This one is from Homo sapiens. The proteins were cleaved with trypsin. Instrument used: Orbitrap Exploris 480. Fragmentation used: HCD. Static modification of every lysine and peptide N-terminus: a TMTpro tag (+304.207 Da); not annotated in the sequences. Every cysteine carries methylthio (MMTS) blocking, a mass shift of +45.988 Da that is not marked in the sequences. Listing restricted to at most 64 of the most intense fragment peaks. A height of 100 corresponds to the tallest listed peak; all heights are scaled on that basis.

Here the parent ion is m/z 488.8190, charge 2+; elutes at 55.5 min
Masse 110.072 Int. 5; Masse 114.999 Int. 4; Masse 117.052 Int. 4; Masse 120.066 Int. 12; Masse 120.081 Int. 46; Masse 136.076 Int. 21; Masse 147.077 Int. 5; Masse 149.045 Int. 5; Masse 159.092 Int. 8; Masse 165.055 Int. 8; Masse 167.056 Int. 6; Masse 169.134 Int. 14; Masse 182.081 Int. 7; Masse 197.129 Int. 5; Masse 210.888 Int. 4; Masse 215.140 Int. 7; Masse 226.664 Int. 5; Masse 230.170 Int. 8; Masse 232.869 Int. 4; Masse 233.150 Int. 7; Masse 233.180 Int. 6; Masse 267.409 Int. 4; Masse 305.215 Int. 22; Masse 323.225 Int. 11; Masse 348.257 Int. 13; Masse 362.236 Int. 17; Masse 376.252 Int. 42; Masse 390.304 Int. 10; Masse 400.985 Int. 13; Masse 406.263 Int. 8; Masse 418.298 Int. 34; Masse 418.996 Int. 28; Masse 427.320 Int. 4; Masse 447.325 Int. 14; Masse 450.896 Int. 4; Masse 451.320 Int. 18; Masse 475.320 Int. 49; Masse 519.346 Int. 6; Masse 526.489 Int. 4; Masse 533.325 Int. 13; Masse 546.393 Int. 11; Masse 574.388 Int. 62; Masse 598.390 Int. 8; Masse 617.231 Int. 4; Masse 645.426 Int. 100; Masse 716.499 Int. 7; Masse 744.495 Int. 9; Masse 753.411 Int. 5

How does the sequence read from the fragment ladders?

The precursor ion at m/z 488.8190 carries charge 2+, so its neutral mass is 975.623 Da.

b series read N-terminus first; origin at a proton (1.007):
b1 362.236: +361.229 = G with the terminal +304.21
b2 475.320: +113.084 = L/I
b3 574.388: +99.068 = V
b4 645.426: +71.038 = A
b5 744.495: +99.069 = V
MH+ minus water minus the last b ion: 214.13 = a mass that would fit L/I + T

The steps fix GLVAV[214.13], where a mass stands for residues that they leave open. L stands for leucine or isoleucine, which have the same mass.

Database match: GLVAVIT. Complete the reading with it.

IT accounts for the 214.13 gap (calc. 214.132).
The whole peptide comes to 975.629 Da, against 975.623 measured.

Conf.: near certain
Assignments:
120.066 y1
215.140 y2-18
233.150 y2
305.215 tag ion
362.236 b1
447.325 a2
475.320 b2
546.393 a3
574.388 b3
645.426 b4
716.499 a5
744.495 b5